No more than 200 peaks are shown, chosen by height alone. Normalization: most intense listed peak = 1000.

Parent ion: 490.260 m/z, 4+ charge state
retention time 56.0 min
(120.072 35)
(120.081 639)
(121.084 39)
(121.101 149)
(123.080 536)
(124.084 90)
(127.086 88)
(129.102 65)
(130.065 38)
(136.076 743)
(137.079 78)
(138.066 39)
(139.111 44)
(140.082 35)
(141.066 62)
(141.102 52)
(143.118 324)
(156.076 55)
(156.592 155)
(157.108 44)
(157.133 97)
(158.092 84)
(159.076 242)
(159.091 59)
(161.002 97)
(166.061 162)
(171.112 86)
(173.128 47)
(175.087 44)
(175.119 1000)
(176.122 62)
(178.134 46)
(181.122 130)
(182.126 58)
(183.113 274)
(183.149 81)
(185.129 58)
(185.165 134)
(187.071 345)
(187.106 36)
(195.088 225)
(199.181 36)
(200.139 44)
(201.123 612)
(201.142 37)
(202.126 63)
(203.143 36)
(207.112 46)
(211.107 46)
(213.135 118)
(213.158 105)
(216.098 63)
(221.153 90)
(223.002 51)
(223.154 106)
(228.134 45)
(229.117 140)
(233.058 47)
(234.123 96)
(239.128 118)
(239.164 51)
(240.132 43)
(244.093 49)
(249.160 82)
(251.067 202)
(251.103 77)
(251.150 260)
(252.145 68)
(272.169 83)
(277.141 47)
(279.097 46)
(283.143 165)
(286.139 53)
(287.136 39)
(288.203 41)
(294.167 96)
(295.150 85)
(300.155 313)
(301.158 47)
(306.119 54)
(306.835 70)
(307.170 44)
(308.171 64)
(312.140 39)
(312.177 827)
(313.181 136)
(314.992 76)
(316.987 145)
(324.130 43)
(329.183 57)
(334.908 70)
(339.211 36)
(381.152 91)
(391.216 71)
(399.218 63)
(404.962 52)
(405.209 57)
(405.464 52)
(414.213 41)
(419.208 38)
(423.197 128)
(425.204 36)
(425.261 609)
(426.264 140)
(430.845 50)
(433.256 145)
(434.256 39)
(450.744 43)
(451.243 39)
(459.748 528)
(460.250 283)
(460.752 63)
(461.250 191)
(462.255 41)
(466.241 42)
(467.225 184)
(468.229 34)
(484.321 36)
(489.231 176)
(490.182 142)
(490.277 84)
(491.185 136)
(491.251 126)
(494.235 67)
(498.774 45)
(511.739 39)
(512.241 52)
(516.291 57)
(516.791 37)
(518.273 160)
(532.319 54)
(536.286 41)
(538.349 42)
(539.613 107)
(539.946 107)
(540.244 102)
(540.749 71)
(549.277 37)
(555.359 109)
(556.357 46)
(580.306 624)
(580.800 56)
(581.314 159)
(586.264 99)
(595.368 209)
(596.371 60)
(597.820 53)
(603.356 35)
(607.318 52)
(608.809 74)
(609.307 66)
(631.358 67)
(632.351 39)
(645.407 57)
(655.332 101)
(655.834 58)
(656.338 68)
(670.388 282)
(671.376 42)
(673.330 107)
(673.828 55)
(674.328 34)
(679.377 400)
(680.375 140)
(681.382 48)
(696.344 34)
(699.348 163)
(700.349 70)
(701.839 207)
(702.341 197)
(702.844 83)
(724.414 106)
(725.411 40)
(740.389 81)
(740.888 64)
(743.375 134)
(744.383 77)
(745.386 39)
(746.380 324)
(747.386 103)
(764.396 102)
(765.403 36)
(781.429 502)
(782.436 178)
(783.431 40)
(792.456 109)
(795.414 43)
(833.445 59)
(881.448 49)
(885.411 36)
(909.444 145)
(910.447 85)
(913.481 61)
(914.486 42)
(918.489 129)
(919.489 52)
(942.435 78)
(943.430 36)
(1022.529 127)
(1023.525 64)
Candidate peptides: {"EVLHGLDYLHGEGIIHR": "confident"}
PTMs: none | Chemical formula: C88H136N26O25 | Calculated mass: 1957.0170 Da | Bonds covered: 15 of 16 | Protein: non-specific serine/threonine protein kinase (PTSG_01120, F2U0V5) | Measured neutral mass: 1957.011 Da | Residues the ladder does not order: E1-V2
Peak identities:
136.076 Imm-Y
137.079 Imm-Y isotope
143.118 GL-CO internal
156.592 y2^2
157.108 y1-H2O
158.092 y1-NH3
171.112 GL internal
175.119 y1
176.122 y1 isotope
185.165 VL-CO internal
195.088 HG internal
201.123 a2
202.126 a2 isotope
211.107 b2-H2O
213.135 y3^2
213.158 VL internal
223.154 LH-CO internal
229.117 b2
244.093 GEG internal
251.103 DY-CO internal
251.150 LH internal
279.097 DY internal
286.139 GLD internal
294.167 y2-H2O
295.150 y2-NH3
306.119 HGE-H2O internal
306.835 y8^3
307.170 y8^3 isotope
308.171 LHG internal
312.177 y2
313.181 y2 isotope
324.130 HGE internal
381.152 HGEG internal
391.216 y7^2
404.962 y14^4
405.209 y14^4 isotope
405.464 y14^4 2nd isotope
414.213 YLH internal
423.197 HGLD internal
425.261 y3
426.264 y3 isotope
450.744 y8-H2O^2
451.243 y8-H2O^2 isotope
459.748 y8^2
460.250 y8^2 isotope
460.752 y8^2 2nd isotope
516.291 y9^2
516.791 y9^2 isotope
518.273 b5-H2O
536.286 b5
538.349 y4
539.613 y14^3
539.946 y14^3 isotope
595.368 y5
596.371 y5 isotope
597.820 y10^2
608.809 b11-H2O^2
609.307 b11-H2O^2 isotope
631.358 b6-H2O
655.332 y11^2
655.834 y11^2 isotope
656.338 y11^2 2nd isotope
673.330 b12-H2O^2
673.828 b12-H2O^2 isotope
674.328 b12-H2O^2 2nd isotope
701.839 b13-H2O^2
702.341 b13-H2O^2 isotope
702.844 b13-H2O^2 2nd isotope
724.414 y6
725.411 y6 isotope
740.389 y13^2
740.888 y13^2 isotope
746.380 b7-H2O
747.386 b7-H2O isotope
764.396 b7
765.403 b7 isotope
781.429 y7
782.436 y7 isotope
909.444 b8-H2O
910.447 b8-H2O isotope
918.489 y8
919.489 y8 isotope
1022.529 b9-H2O
1023.525 b9-H2O isotope
Looks chimeric with: DALVLYER/2 at m/z 489.77, with b2 187.071, b3 300.155, y3 467.225, y4 580.306, y5 679.377, y6 792.456

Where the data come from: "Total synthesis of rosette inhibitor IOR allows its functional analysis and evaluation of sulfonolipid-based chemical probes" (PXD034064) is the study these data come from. The study examines the function and protein binding partners of the bacterial sulfonolipid IOR-1A, an inhibitor of rosette formation in the choanoflagellate Salpingoeca rosetta. Synthetic photoaffinity IOR probes were applied to live cells or lysates of S. rosetta and of the bacteria Algoriphagus machipongonensis and Echinicola pacifica. After UV crosslinking, probe-bound proteins were enriched and identified by chemical proteomics. Protease used: trypsin.